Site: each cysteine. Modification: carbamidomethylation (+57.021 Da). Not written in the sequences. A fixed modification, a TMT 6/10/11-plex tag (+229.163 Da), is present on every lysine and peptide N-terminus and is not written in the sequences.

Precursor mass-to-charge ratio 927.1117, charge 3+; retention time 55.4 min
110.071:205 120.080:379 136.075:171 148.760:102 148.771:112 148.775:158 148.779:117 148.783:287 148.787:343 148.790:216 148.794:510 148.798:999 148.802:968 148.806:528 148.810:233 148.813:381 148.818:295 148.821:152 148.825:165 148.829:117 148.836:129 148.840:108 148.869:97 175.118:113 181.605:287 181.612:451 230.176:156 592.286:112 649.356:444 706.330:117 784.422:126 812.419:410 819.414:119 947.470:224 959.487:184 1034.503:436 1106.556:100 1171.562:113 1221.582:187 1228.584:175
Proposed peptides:
  AFSNYFFDTTQGHSQINGCTVR | very strong, 99%
Molecular formula: C119[13C]4H180N33[15N]O38S; Monoisotopic mass: 2778.3023 Da; Error: +3.9 ppm; Matched intensity: 34%; Bond coverage: 13 of 21; Observed mass: 2778.313 Da; Order taken from the database: A1-N4, T9-Q11, G18-V21
Peak annotations:
110.071 205 imm. H
120.080 379 imm. F
136.075 171 imm. Y
148.760 102 ?
148.771 112 ?
148.775 158 ?
148.779 117 ?
148.783 287 ?
148.787 343 ?
148.790 216 ?
148.794 510 ?
148.798 999 ?
148.802 968 ?
148.806 528 ?
148.810 233 ?
148.813 381 ?
148.818 295 ?
148.821 152 ?
148.825 165 ?
148.829 117 ?
148.836 129 ?
148.840 108 ?
148.869 97 ?
175.118 113 y1
181.605 287 ?
181.612 451 ?
230.176 156 ?
592.286 112 y5
649.356 444 b4
706.330 117 y6
784.422 126 a5
812.419 410 b5
819.414 119 y7
947.470 224 y8
959.487 184 b6
1034.503 436 y9
1106.556 100 b7
1171.562 113 y10
1221.582 187 b8
1228.584 175 y11

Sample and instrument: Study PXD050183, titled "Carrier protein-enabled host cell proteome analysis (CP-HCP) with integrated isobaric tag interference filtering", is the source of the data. The sample was obtained from Escherichia coli. Recorded for this sample: strain: DH5-alpha; material: cell lysate digest; medium: LB broth. Proteolysis: trypsin. Tandem mass spectra were obtained on Orbitrap Fusion by means of HCD fragmentation.